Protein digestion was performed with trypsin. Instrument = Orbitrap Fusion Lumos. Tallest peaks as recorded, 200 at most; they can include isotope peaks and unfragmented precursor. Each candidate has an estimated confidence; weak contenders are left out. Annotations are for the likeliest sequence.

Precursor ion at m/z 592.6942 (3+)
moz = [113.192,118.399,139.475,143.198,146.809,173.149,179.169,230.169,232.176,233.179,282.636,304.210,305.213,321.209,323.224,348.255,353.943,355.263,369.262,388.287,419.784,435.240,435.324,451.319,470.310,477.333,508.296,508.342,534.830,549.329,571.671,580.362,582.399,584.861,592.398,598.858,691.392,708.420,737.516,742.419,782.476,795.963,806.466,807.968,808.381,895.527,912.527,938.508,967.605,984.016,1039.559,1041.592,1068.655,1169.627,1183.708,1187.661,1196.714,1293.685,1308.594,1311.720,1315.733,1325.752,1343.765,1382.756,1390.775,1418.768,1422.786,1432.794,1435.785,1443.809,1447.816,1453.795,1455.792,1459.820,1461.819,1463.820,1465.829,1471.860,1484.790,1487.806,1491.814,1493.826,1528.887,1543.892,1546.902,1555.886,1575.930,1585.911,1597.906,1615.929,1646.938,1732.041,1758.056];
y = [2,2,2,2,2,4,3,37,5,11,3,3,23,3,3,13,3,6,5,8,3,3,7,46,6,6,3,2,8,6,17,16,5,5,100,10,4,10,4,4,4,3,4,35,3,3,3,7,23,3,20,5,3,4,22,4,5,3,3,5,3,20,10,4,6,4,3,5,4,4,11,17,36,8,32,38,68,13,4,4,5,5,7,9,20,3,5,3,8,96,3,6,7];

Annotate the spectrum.
305.213 (intact tag), 369.262 (b1++), 419.784 (b2++), 451.319 (y1), 534.830 (b4++), 580.362 (y2), 598.858 (b5++), 691.392 (y3-NH3), 708.420 (y3), 737.516 (b1), 938.508 (y5), 967.605 (b3), 1039.559 (y6), 1068.655 (b4), 1196.714 (b5), 1325.752 (b6)

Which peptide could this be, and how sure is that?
{"(+304.21)-K(+304.21)TETQEK(+304.21)": "99%"}